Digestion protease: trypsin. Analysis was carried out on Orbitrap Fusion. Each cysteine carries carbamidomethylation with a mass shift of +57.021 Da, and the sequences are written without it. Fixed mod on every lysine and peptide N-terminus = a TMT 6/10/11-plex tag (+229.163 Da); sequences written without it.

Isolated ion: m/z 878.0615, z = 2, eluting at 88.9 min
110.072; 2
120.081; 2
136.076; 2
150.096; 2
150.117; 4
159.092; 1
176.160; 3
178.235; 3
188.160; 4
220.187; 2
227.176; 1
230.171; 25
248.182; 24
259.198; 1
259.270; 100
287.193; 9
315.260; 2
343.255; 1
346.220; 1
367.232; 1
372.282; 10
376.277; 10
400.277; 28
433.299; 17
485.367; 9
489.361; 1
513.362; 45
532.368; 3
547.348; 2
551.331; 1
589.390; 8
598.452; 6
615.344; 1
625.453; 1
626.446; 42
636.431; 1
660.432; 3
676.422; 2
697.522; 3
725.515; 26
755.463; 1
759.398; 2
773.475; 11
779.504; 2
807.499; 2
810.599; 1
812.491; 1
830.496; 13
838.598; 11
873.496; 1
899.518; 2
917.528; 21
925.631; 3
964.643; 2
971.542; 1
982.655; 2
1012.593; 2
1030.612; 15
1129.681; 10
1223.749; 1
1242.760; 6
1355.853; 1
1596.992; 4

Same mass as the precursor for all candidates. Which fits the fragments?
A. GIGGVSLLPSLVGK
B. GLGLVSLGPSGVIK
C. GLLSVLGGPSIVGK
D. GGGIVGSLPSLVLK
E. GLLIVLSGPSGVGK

Choice E (GLLIVLSGPSGVGK). The b and y ions that match come to 7 for A, 5 for B, 9 for C, 3 for D and 20 for E.

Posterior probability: 0.99
Fragment annotation: 227.176 (int LL) | 230.171 (cleaved tag) | 259.198 (a1) | 287.193 (b1) | 372.282 (a2) | 376.277 (y1) | 400.277 (b2) | 433.299 (y2) | 485.367 (a3) | 513.362 (b3) | 532.368 (y3) | 589.390 (y4) | 598.452 (a4) | 626.446 (b4) | 676.422 (y5) | 697.522 (a5) | 725.515 (b5) | 755.463 (y6-H2O) | 773.475 (y6) | 810.599 (a6) | 812.491 (y7-H2O) | 830.496 (y7) | 838.598 (b6) | 899.518 (y8-H2O) | 917.528 (y8) | 925.631 (b7) | 964.643 (b8-H2O) | 982.655 (b8) | 1012.593 (y9-H2O) | 1030.612 (y9) | 1129.681 (y10) | 1242.760 (y11) | 1355.853 (y12)